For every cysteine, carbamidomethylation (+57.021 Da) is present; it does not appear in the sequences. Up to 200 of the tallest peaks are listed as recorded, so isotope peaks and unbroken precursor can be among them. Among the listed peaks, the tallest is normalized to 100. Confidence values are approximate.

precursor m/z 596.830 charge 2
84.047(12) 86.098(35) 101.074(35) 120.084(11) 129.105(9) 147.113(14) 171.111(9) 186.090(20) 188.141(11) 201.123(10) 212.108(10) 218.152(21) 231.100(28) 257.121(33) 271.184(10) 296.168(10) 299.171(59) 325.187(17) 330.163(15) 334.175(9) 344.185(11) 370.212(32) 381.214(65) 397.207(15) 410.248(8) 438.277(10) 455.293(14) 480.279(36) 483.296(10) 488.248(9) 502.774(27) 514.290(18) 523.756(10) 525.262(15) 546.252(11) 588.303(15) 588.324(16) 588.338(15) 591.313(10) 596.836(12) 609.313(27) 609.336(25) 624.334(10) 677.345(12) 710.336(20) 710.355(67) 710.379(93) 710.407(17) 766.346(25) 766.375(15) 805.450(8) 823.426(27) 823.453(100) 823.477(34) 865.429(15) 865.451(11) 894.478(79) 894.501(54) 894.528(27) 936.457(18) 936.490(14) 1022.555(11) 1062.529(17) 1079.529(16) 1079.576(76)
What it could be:
1) LGQALTEVYAK - 99%
PTMs: none
Calculated mass: 1191.6499 Da
Backbone bonds with an ion: 10 of 10
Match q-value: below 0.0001
Source protein: Vigilin (HDLBP, Q00341)
Measured neutral mass: 1191.645 Da
Residues whose order the peaks leave open: none
Explained peaks:
ion	m/z
imm L/I	86.098
y1	147.113
b2	171.111
y2-NH3	201.123
y2	218.152
int. TE	231.100
b3	299.171
int. VYA	334.175
int. LTE	344.185
b4	370.212
y3	381.214
y4	480.279
b5	483.296
y9-H2O 2+	502.774
precursor-NH3 2+	588.324
y5-H2O	591.313
precursor 2+	596.836
y5	609.313
y6	710.379
y7-H2O	805.450
y7	823.453
y8	894.501
y9	1022.555
y10-NH3	1062.529
y10	1079.576

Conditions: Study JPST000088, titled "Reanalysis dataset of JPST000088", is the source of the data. The sample analysed here came from Homo sapiens. Proteolysis: trypsin. The instrument used was TripleTOF 5600.